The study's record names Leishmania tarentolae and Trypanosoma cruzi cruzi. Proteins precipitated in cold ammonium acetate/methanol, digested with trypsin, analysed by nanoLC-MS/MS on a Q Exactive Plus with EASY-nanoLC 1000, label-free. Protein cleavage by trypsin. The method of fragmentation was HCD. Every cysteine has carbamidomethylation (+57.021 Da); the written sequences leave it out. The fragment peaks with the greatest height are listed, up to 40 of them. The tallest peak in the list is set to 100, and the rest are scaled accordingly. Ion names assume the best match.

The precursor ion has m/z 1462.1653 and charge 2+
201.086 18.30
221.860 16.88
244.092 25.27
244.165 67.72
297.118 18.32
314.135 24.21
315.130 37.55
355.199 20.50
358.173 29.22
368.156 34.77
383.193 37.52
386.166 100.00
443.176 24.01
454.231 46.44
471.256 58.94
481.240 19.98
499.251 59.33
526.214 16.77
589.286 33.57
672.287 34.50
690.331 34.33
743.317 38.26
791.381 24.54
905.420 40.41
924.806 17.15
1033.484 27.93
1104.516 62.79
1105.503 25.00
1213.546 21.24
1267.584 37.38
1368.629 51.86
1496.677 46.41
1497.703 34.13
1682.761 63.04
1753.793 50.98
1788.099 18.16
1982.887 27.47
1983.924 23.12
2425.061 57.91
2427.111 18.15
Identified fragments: 386.166 = b5, 244.165 = y2, 1682.761 = y14, 1104.516 = y10, 499.251 = b6, 471.256 = a6, 2425.061 = y21, 1368.629 = y12, 1753.793 = y15, 1496.677 = y13, 905.420 = y8, 315.130 = b4, 1267.584 = y11, 368.156 = b5-H2O, 672.287 = internal-PDTETQ, 690.331 = y6, 589.286 = y5, 358.173 = a5, 1033.484 = y9, 1982.887 = y17, 244.092 = b3, 791.381 = y7, 314.135 = internal-PDT, 443.176 = internal-PDTE, 355.199 = y3-H2O, 481.240 = b6-H2O, 297.118 = b4-H2O, 201.086 = internal-EA
Peptide: GGEAALPDTETQAWQTYAQNTTSEEPK - confident, 99%
Explained intensity: 78%
Cleavages seen: 17 of 26
Protein: Uncharacterized protein (LtaPh_2719700, A0A640KKQ5)
Species: Leishmania tarentolae
Measured neutral mass: 2922.316 Da
Order taken from the database: G1-E3, P7-E10, T11-Q12, S23-E25, P26-K27